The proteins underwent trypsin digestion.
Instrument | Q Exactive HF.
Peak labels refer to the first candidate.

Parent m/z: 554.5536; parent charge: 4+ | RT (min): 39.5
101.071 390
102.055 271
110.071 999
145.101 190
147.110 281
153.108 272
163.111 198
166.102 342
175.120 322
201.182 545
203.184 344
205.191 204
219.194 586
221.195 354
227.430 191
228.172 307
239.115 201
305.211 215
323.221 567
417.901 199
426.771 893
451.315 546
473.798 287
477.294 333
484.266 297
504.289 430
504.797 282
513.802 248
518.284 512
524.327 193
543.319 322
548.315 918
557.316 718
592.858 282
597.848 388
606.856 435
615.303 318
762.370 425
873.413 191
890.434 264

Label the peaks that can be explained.
y1	175.12
y4	484.27
y5	615.30
y6	762.37
y7	890.43
b2²⁺	426.77
b4²⁺	513.80
b5²⁺	557.32
b6²⁺	606.86
y7-NH3	873.41
b4-H2O²⁺	504.80
b5-H2O²⁺	548.32
b6-H2O²⁺	597.85
internal-TH	239.12
imm Q	101.07
imm H	110.07
cleaved tag	305.21

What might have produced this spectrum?
(+304.21)-K(+304.21)DSSSVIQFMTHAR
Match confidence: 99%

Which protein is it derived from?
Integrin alpha-9 (ITGA9, A0A452FI26), residues 929 to 942; it is shared, with other genes numbering 4.

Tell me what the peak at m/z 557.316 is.
m/z 557.316 represents b5²⁺, namely the first 5 residues (KDSSS), charge 2+.

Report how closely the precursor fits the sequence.
By calculation the m/z is 554.5583, which means an error of -8.5 ppm.

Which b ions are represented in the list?
b2, b4, b5 and b6.